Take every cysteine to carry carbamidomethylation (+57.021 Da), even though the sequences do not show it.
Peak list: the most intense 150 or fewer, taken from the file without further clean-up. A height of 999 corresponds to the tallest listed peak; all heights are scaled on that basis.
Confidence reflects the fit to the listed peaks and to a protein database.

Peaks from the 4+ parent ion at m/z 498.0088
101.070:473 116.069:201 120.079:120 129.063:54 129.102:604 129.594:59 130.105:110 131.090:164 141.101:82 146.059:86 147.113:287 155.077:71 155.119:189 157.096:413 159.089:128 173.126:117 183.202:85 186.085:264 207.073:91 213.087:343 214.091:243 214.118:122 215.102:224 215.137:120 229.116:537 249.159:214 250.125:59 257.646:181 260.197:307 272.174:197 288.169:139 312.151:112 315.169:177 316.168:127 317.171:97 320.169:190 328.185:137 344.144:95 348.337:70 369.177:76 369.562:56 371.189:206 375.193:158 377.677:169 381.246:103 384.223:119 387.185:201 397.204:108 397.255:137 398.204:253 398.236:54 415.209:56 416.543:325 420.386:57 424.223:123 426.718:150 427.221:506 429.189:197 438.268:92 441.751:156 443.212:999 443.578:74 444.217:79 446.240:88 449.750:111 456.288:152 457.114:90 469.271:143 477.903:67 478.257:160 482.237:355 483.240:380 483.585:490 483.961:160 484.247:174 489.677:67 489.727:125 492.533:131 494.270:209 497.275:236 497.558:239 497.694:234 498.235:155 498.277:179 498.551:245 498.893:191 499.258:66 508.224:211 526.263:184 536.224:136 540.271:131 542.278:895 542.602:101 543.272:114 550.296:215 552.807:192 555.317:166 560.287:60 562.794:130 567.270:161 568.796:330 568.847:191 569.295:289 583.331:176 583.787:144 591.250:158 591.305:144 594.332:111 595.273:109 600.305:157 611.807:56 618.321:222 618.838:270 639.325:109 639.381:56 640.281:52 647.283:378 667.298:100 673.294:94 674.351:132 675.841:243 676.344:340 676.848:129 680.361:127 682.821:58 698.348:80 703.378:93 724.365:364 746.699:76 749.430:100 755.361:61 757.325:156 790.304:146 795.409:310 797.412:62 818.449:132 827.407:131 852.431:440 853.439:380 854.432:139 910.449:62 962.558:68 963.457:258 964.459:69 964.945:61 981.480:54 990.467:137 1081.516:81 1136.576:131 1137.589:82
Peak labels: 147.113 = y1 | 260.197 = y2 | 397.255 = y3 | 583.331 = y4 | 698.348 = y5 | 795.409 = y6 | 398.204 = y6^2 | 852.431 = y7 | 426.718 = y7^2 | 540.271 = y9^2 | 1136.576 = y10 | 568.796 = y10^2 | 618.321 = y11^2 | 675.841 = y12^2 | 724.365 = y13^2 | 483.240 = y13^3 | 215.102 = b2 | 328.185 = b3 | 443.212 = b4 | 542.278 = b5 | 639.325 = b6 | 910.449 = b9 | 129.102 = y1-H2O | 680.361 = y5-H2O | 963.457 = y8-NH3 | 482.237 = y8-NH3^2 | 560.287 = y10-NH3^2 | 312.151 = internal DVP | 344.144 = internal DID | 369.177 = internal PDVG | 371.189 = internal DVGV | 384.223 = internal VGVQ | 536.224 = internal PDWH | 101.070 = Q immonium | 159.089 = W immonium | 130.105 = y1-H2O iso1 | 444.217 = b4 iso1 | 569.295 = y10^2 iso1 | 676.344 = y12^2 iso1 | 676.848 = y12^2 iso2 | 853.439 = y7 iso1 | 964.459 = y8-NH3 iso1 | 1137.589 = y10 iso1
Likeliest peptide: VDIDVPDVGVQGPDWHLK
Chance of being right: 99%
Runners-up: n/a
Formula: C90H137N23O28; Monoisotopic mass: 1988.0003 Da; Precursor error: +2.9 ppm; Bond coverage: 15 of 17; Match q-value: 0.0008; Source protein: Neuroblast differentiation-associated protein AHNAK (AHNAK, Q09666); Residues: 3004-3021; Protein's organism: Homo sapiens

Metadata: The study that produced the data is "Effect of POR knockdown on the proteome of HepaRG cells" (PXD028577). Species sampled: Homo sapiens. Conditions of this sample: strain: HepaRG; material: differentiated HepaRG cells. Peptides were produced with trypsin as the protease. Measured on 6550 iFunnel Q-TOF LC/MS.